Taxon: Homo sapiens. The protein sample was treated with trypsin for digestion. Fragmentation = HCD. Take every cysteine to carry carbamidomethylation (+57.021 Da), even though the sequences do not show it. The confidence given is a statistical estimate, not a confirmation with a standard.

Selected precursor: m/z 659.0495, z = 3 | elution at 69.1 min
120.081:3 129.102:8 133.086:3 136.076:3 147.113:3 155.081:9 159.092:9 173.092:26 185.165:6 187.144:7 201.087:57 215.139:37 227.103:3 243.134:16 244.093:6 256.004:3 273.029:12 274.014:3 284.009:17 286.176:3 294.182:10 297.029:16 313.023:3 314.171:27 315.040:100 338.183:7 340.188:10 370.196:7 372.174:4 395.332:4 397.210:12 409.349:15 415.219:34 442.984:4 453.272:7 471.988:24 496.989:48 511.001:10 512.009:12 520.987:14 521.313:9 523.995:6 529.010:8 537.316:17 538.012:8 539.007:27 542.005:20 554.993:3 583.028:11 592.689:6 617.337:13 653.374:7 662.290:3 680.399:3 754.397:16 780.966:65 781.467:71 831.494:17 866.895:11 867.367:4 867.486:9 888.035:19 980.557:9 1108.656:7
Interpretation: AELTPELLKILHSQVAGR - 90%
Modifications: none
Elemental formula: C88H151N25O26
Monoisotopic mass: 1974.1262 Da
Matched intensity: 43%
Bonds covered: 8 of 17
Assignments: [(173.092, "a2"), (201.087, "b2"), (286.176, "a3"), (314.171, "b3"), (338.183, "internal LHS"), (340.188, "internal PEL"), (397.210, "b4-H2O"), (415.219, "b4"), (453.272, "internal PELL"), (617.337, "y6"), (653.374, "p-NH3+++"), (754.397, "b7"), (780.966, "y14++"), (781.467, "y14++ M+1"), (831.494, "y15++"), (867.486, "b8"), (888.035, "y16++"), (980.557, "y9"), (1108.656, "b10")]